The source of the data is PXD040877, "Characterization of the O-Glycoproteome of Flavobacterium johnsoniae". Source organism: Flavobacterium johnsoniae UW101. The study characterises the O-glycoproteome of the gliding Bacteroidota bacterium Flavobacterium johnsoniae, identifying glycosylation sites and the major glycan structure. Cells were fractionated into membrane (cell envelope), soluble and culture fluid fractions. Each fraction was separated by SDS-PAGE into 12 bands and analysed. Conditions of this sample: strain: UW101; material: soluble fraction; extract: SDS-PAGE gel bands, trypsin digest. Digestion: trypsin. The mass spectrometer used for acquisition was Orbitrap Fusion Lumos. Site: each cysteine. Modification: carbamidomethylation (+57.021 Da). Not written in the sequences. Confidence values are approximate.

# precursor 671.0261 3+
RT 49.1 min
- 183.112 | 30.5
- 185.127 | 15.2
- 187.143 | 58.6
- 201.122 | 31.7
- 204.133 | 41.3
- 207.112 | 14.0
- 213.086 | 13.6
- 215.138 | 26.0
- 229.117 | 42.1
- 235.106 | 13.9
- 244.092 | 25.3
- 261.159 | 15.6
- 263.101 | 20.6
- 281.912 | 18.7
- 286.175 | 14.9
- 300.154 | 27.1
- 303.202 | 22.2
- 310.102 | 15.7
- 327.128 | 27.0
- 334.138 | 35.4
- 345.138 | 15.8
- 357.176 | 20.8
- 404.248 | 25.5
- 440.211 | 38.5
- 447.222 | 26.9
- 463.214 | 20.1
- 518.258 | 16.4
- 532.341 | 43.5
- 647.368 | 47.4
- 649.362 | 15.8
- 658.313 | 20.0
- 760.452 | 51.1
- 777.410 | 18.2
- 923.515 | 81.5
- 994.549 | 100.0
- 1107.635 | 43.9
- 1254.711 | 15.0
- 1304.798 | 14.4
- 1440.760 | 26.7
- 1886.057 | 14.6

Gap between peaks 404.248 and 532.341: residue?
The match is lysine (K): gap 128.093, residue mass 128.095.

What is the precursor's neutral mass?
2010.056 Da, obtained as 3 × (m/z − 1.00728).

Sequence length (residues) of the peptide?
The peptide is 18 residues long.

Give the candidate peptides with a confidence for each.
* LDQTIADFLAYLDKTVGK | confident

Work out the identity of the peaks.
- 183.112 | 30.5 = ?
- 185.127 | 15.2 = IA internal
- 187.143 | 58.6 = TI-CO internal
- 201.122 | 31.7 = a2
- 204.133 | 41.3 = y2
- 207.112 | 14.0 = AY-CO internal
- 213.086 | 13.6 = ?
- 215.138 | 26.0 = TI internal
- 229.117 | 42.1 = b2
- 235.106 | 13.9 = AY internal
- 244.092 | 25.3 = DQ internal
- 261.159 | 15.6 = FL internal
- 263.101 | 20.6 = DF internal
- 281.912 | 18.7 = ?
- 286.175 | 14.9 = y3-NH3
- 300.154 | 27.1 = IAD internal
- 303.202 | 22.2 = y3
- 310.102 | 15.7 = ?
- 327.128 | 27.0 = DQT-H2O internal
- 334.138 | 35.4 = ADF internal
- 345.138 | 15.8 = DQT internal
- 357.176 | 20.8 = b3
- 404.248 | 25.5 = y4
- 440.211 | 38.5 = b4-H2O
- 447.222 | 26.9 = IADF internal
- 463.214 | 20.1 = AYLD internal
- 518.258 | 16.4 = ?
- 532.341 | 43.5 = y5
- 647.368 | 47.4 = y6
- 649.362 | 15.8 = ?
- 658.313 | 20.0 = ?
- 760.452 | 51.1 = y7
- 777.410 | 18.2 = ?
- 923.515 | 81.5 = y8
- 994.549 | 100.0 = y9
- 1107.635 | 43.9 = y10
- 1254.711 | 15.0 = y11
- 1304.798 | 14.4 = ?
- 1440.760 | 26.7 = y13
- 1886.057 | 14.6 = ?

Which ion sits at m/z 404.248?
That's y4 at m/z 404.248, in other words the last 4 residues (TVGK), charge 1+.

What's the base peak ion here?
The peak at m/z 994.549 is the ion y9, which here means the last 9 residues (AYLDKTVGK), charge 1+.